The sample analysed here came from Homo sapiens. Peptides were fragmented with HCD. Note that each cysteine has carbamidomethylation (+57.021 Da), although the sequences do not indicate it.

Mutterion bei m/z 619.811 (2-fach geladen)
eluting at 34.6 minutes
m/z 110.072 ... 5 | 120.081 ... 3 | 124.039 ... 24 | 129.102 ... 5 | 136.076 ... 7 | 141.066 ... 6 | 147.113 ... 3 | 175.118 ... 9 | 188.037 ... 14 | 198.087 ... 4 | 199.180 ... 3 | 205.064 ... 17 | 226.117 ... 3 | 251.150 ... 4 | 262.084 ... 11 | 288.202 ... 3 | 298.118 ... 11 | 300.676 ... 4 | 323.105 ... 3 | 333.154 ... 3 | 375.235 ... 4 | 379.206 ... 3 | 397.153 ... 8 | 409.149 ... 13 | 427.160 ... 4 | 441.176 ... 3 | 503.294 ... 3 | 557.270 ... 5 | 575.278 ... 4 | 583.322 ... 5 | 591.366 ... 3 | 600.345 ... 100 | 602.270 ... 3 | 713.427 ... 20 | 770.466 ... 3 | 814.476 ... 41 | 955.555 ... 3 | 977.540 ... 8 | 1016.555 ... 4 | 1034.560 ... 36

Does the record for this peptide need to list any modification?
Yes. Modification list: oxidation on M2.

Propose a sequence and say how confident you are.
GM[+15.9949]GYTLPQSLR (confidence 99%)

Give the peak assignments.
600.345	y5
814.476	y7
1034.560	y9
713.427	y6
205.064	b2
262.084	b3
175.118	y1
977.540	y8
136.076	immonium Y
141.066	b2-CH4SO
583.322	y5-NH3
198.087	b3-CH4SO
300.676	y5++
375.235	y3
575.278	b6-CH4SO
1016.555	y9-H2O
226.117	internal PQ
288.202	y2
503.294	y4

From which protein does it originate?
Zinc finger protein 408 (ZNF408, Q9H9D4), residues 613 to 623.